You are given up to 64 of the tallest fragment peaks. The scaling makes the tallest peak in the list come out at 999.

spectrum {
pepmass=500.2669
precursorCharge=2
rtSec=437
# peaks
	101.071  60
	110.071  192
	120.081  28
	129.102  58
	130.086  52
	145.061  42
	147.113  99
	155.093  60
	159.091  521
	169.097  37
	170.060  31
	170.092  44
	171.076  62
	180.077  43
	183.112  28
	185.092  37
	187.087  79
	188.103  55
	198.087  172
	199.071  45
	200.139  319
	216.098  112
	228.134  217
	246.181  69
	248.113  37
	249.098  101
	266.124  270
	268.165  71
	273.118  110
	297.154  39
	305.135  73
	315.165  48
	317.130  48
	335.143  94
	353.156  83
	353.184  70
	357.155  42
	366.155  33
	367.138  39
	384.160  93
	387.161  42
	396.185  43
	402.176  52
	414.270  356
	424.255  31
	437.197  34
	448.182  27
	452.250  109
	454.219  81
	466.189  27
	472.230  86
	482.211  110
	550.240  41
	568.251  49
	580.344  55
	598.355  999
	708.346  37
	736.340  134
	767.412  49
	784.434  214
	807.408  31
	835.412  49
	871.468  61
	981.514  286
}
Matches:
1. QSWPSPAVK (confidence 0.99)
PTMs: none; Elemental formula: C46H70N12O13; Mass error: +0.7 ppm; Bond coverage: 6 of 8; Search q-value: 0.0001; Measured neutral mass: 998.519 Da
Fragment assignments: 101.071 -> a1+ | 129.102 -> y1-H2O+ | 130.086 -> y1-NH3+ | 147.113 -> y1+ | 159.091 -> imm. W | 169.097 -> int(PA) | 185.092 -> int(PS) | 188.103 -> a2+ | 198.087 -> b2-H2O+ | 199.071 -> b2-NH3+ | 216.098 -> b2+ | 246.181 -> y2+ | 268.165 -> int(PAV) | 353.184 -> int(PSPA) | 402.176 -> b3+ | 414.270 -> y4+ | 452.250 -> int(PSPAV) | 568.251 -> b5-H2O+ | 580.344 -> y6-H2O+ | 598.355 -> y6+ | 736.340 -> b7-H2O+ | 767.412 -> y7-NH3+ | 784.434 -> y7+ | 835.412 -> b8-H2O+ | 871.468 -> y8+

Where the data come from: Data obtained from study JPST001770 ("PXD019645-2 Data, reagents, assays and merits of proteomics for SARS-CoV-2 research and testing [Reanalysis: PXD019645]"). Digest: trypsin. Analysis was carried out on Orbitrap Fusion Lumos.